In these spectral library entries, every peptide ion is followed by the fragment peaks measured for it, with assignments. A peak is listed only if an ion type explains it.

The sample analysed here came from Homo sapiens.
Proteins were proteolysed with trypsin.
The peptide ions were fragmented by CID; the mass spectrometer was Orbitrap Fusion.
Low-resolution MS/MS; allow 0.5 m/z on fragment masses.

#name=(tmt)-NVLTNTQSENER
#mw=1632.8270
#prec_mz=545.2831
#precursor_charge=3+
# Mass  RelativeIntensity  label
418.28  10  y3
436.78  36  b6++
443.32  8  b2
530.87  26  y9-H2O++
539.49  100  p-H2O+++
634.26  36  y5
635.36  10  y5 M+1
Certainty: firm

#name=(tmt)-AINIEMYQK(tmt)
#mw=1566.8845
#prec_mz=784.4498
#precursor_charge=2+
# Mass  RelativeIntensity  label
301.31  9  b1
376.32  11  y1
414.30  6  b2
487.26  4  y2-NH3
500.38  3  a3
504.27  8  y2
528.34  15  b3
529.24  3  b3 M+1
641.35  9  b4
667.29  8  y3
668.26  4  y3 M+1
752.40  39  b5-H2O
770.12  100  b5
771.32  8  b5 M+1
775.61  25  p-H2O++
798.34  15  y4
901.38  13  b6
927.54  25  y5
1064.24  8  b7
1154.27  16  y7
1155.16  5  y7 M+1
1267.40  12  y8
Certainty: firm

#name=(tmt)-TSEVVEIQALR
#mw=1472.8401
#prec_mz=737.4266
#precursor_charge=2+
# Mass  RelativeIntensity  label
331.26  23  b1
418.23  22  b2
519.26  24  a3
547.29  78  b3
600.34  94  y5
618.32  21  a4
646.26  80  b4
647.39  39  b4 M+1
745.24  31  b5
828.30  32  y7
874.14  100  b6
Certainty: firm